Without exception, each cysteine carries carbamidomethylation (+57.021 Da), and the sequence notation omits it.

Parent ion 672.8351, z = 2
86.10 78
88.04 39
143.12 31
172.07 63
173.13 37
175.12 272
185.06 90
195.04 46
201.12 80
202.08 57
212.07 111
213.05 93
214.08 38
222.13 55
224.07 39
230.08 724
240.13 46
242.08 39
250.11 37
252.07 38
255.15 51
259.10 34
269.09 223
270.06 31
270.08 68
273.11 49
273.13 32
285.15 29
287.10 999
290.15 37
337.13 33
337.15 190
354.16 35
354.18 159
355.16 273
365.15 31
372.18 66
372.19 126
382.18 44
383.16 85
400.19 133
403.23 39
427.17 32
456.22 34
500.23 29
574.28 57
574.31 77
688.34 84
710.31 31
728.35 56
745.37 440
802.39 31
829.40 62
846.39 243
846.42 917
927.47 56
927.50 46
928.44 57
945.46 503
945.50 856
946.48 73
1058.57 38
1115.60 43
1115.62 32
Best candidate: DNGIVTGNGNLDR, very high
Precursor mass error: +9.4 ppm; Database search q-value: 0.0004; Measured neutral mass: 1343.656 Da; Residues the ladder does not order: D1-N2, G9-N10
Ion assignments:
86.10 78 immonium L/I
88.04 39 a1
143.12 31 none
172.07 63 int. NG
173.13 37 int. VT-28
175.12 272 y1
185.06 90 none
195.04 46 none
201.12 80 int. VT
202.08 57 a2
212.07 111 b2-18
213.05 93 b2-17
214.08 38 none
222.13 55 none
224.07 39 none
230.08 724 b2
240.13 46 none
242.08 39 none
250.11 37 none
252.07 38 none
255.15 51 none
259.10 34 a3
269.09 223 b3-18
270.06 31 none
270.08 68 b3-17
273.11 49 y2-17
273.13 32 none
285.15 29 int. NGI
287.10 999 b3
290.15 37 y2
337.13 33 none
337.15 190 none
354.16 35 none
354.18 159 none
355.16 273 none
365.15 31 none
372.18 66 none
372.19 126 a4
382.18 44 b4-18
383.16 85 b4-17
400.19 133 b4
403.23 39 y3
427.17 32 none
456.22 34 none
500.23 29 none
574.28 57 y5
574.31 77 none
688.34 84 y6
710.31 31 none
728.35 56 y7-17
745.37 440 y7
802.39 31 none
829.40 62 y8-17
846.39 243 none
846.42 917 y8
927.47 56 y9-18
927.50 46 none
928.44 57 y9-17
945.46 503 y9
945.50 856 none
946.48 73 none
1058.57 38 y10
1115.60 43 y11
1115.62 32 none

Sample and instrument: Sample origin: Xenopus laevis. The proteins underwent trypsin digestion.